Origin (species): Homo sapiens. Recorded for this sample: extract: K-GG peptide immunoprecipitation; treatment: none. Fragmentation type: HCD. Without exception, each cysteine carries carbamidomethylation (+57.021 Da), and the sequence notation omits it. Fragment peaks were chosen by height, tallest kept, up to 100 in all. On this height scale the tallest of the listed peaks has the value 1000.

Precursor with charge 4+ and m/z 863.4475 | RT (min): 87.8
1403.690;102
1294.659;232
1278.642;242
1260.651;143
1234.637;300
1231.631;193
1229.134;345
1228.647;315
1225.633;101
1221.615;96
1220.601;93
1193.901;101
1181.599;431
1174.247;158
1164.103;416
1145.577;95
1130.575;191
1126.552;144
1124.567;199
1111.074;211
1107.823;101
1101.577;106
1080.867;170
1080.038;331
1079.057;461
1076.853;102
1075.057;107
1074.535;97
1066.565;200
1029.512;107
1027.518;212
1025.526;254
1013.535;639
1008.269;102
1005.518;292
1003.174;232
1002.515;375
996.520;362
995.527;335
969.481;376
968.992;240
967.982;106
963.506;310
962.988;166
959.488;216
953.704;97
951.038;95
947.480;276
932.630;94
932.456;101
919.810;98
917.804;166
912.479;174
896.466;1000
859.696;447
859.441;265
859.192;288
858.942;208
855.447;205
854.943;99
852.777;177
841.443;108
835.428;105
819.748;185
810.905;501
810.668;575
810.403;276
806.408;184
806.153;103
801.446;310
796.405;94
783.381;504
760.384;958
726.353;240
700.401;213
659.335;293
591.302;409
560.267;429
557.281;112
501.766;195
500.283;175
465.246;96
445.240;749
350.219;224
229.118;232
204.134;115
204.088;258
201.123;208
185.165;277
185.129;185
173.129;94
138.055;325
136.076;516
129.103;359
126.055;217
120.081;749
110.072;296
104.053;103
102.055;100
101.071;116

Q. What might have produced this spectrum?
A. VIHDNFGIVEGLMTTVHAITATQ(+0.98)KTVDGPSGKL 0.90

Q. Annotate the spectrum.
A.
y12: 1231.63
y18++: 912.48
y20++: 1013.54
y21++: 1079.06
y23++: 1164.10
y24++: 1228.65
b3: 350.22
b4: 465.25
b6: 726.35
b7: 783.38
b8: 896.47
b9: 995.53
b10: 1124.57
b11: 1181.60
b11++: 591.30
b12: 1294.66
b17++: 932.46
b18++: 967.98
b20++: 1075.06
b23++: 1225.63
y9-H2O: 855.45
b16-H2O++: 854.94
b18-NH3++: 959.49
b20-NH3++: 1066.57
b21-H2O++: 1101.58
a2: 185.17
p-H2O++++: 858.94
p-NH3++++: 859.19
imm E: 102.06
imm M: 104.05
imm H: 110.07
imm F: 120.08
p-NH3++++ isotope: 859.44
p-NH3++++ 2nd isotope: 859.70

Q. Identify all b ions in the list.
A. b3, b4, b6, b7, b8, b9, b10, b11, b12, b17, b18, b20 and b23.

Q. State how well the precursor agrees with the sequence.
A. The computed m/z is 863.4539; the error is therefore -7.4 ppm.

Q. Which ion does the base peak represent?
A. Ion: b8. m/z: 896.466. Corresponds to the first 8 residues (VIHDNFGI), charge 1+.